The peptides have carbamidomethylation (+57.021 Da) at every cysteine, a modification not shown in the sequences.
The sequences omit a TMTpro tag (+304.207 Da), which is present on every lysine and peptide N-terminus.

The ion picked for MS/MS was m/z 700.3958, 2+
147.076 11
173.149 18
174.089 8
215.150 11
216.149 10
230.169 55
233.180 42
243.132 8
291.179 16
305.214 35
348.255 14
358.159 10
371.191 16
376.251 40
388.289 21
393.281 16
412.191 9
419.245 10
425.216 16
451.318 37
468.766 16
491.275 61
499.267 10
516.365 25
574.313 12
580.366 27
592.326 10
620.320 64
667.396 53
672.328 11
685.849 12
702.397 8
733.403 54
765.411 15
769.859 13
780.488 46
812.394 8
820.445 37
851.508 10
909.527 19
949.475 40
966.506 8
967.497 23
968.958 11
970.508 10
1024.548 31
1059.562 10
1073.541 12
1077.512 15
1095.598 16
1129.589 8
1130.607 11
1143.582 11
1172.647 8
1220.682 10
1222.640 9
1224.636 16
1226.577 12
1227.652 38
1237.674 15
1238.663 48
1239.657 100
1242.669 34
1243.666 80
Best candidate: ADELSEK, probability 98%
Modified residues: only the fixed ones
Formula: C48[13C]14H104N10[15N]4O21
Error: -5.8 ppm
Matched intensity: 39%
Cleavages seen: 6 of 6
Protein match: Caveolin-1 (CAV1, Q03135)
Protein positions: 33-39
Species: Homo sapiens
Annotated peaks: 305.21 (whole tag), 348.26 (a(1)), 358.16 (int DEL), 376.25 (b(1)), 451.32 (y(1)), 491.28 (b(2)), 580.37 (y(2)), 592.33 (a(3)), 620.32 (b(3)), 667.40 (y(3)), 733.40 (b(4)), 780.49 (y(4)), 820.45 (b(5)), 909.53 (y(5)), 949.48 (b(6)), 1024.55 (y(6))

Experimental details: Sample: Homo sapiens. Recorded for this sample: run type: fraction series; material: spinal cord tissue; extract: high-pH reversed-phase peptide fraction; fraction: 49. Enzyme: trypsin. Fragmentation: HCD; instrument: Orbitrap Astral.